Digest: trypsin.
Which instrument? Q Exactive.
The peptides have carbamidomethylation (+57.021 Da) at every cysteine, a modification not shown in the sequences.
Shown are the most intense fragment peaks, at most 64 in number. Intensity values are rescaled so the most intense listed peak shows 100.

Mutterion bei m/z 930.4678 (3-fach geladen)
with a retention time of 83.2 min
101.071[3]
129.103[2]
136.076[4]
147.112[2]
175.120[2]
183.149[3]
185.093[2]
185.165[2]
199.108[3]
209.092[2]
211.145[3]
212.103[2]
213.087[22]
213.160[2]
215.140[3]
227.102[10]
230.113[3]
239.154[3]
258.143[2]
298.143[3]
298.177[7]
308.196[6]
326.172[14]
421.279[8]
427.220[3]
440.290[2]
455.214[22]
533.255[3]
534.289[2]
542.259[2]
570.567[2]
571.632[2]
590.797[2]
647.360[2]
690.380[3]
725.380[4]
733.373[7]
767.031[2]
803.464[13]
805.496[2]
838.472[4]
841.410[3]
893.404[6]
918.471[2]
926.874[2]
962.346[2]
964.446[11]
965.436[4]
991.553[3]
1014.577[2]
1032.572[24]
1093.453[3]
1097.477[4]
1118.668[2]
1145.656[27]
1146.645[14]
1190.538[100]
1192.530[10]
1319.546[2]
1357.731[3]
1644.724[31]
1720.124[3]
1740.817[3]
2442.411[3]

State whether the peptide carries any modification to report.
No modifications to list.

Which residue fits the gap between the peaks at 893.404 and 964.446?
For a gap of 71.042, the match is alanine (A), with residue mass 71.037.

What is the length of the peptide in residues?
Residue count: 25.

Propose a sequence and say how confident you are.
LPPLPEGVTQIPDIEPEACSLEQEK (prob. 99%)

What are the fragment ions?
* 101.071 = immonium Q
* 129.103 = y1-18
* 147.112 = y1
* 183.149 = a2
* 185.093 = internal PD-28
* 199.108 = internal PE-28
* 209.092 = internal PE-18
* 211.145 = b2
* 212.103 = internal TQ-18
* 213.087 = internal PD
* 227.102 = internal PE
* 230.113 = internal TQ
* 258.143 = y2-18
* 308.196 = b3
* 326.172 = internal IPD
* 421.279 = b4
* 455.214 = internal PDIE
* 533.255 = y4
* 534.289 = internal PPLPE
* 733.373 = y6
* 803.464 = b8
* 893.404 = y7
* 964.446 = y8
* 1032.572 = b10
* 1145.656 = b11
* 1190.538 = y10
* 1357.731 = b13
* 1644.724 = y14
* 1740.817 = y15-17

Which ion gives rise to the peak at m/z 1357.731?
m/z: 1357.731 | Ion: b13 | Description: the first 13 residues (LPPLPEGVTQIPD), charge 1+

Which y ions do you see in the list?
y1, y4, y6, y7, y8, y10 and y14.